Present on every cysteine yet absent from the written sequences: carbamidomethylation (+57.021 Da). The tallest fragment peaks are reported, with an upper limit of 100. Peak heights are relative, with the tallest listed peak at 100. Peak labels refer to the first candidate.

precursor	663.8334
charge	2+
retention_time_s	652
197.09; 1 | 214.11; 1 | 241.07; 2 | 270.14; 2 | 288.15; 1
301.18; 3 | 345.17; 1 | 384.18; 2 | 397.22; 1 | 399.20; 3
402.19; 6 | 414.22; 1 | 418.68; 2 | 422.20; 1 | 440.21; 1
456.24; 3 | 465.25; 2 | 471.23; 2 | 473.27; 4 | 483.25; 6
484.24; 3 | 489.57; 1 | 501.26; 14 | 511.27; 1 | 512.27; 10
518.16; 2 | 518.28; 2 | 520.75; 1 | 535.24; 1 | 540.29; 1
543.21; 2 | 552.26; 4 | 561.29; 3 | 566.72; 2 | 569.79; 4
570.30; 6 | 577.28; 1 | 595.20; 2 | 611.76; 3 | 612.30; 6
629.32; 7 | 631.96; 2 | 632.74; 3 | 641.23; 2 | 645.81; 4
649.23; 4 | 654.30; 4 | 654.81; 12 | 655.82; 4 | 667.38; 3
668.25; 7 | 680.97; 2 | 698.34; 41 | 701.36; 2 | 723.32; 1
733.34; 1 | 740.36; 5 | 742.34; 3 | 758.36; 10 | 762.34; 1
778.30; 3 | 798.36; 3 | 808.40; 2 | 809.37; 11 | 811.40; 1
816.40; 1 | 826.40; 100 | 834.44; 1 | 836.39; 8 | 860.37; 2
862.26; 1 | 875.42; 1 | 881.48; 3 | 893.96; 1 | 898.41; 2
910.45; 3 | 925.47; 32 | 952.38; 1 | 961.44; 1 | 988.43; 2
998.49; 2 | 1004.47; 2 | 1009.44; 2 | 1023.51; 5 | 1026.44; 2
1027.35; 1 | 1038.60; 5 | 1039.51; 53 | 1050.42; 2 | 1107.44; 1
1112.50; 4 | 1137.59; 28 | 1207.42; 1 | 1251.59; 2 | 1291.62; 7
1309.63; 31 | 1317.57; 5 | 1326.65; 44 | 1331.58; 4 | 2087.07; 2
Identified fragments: b3-H2O 270.14, b3 288.15, y3 301.18, b4-H2O 384.18, b4 402.19, a5 473.27, b5-H2O 483.25, b5-NH3 484.24, b5 501.26, y5 512.27, y6-NH3 552.26, y11^2+ 569.79, b6-NH3 612.30, b6 629.32, y7 698.34, b7-H2O 740.36, b7 758.36, b8-NH3 798.36, y8-H2O 808.40, y8-NH3 809.37, y8 826.40, y9 925.47, b10-NH3 1009.44, y10 1039.51, precursor 1326.65
Best match: STVNVQEGPNGPK
Match probability: 0.99
Formula: C55H91N17O21
Calculated mass: 1325.6575 Da
Precursor mass error: -4.0 ppm
Intensity explained: 61%
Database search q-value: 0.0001
Precursor neutral mass: 1325.652 Da
Residues the ladder does not order: S1-T2, P9-N10, G11-K13

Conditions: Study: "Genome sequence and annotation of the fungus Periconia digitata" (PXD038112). Material from Periconia digitata was analysed. Conditions of this sample: strain: Y3 (CNCM I-4278); material: mycelium. Digestion enzyme: trypsin. Source instrument: timsTOF Pro.